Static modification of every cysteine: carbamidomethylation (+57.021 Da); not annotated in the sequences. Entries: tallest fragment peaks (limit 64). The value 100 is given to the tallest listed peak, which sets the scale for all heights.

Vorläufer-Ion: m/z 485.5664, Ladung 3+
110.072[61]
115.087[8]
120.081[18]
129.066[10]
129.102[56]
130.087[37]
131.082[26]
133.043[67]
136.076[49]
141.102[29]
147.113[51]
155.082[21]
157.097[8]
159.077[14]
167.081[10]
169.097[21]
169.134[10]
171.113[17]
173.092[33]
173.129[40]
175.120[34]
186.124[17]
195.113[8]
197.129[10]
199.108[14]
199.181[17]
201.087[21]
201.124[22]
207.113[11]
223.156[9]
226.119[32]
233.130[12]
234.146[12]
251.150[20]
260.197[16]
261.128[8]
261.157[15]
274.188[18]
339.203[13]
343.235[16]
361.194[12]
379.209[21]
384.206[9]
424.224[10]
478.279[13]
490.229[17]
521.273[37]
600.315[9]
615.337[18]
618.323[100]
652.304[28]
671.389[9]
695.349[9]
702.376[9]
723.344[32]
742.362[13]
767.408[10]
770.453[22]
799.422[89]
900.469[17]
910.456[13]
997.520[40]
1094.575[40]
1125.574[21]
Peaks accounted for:
ion	m/z
H immonium	110.072
F immonium	120.081
C(cam) immonium	133.043
a2	173.092
y1	175.120
b2	201.087
y3	379.209
HVF internal	384.206
y4	478.279
y5	615.337
y6	702.376
y7	799.422
y8	900.469
y9	997.520
y10	1094.575
Peptide call: AECPPTPSHVFGR
Posterior probability: 99%
PTMs: only the fixed ones
Formula: C63H95N19O19S
Monoisotopic mass: 1453.6772 Da
Error: +0.1 ppm
Share of listed intensity explained: 32%
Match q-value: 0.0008
Measured neutral mass: 1453.677 Da

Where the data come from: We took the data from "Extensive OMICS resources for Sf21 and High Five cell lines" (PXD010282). Species in the dataset: Spodoptera frugiperda and Trichoplusia ni. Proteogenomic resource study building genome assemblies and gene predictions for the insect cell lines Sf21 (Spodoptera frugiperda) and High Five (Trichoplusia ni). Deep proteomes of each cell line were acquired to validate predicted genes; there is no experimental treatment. Protease: trypsin. Charge deconvolution was applied to those fragments whose charge was readable.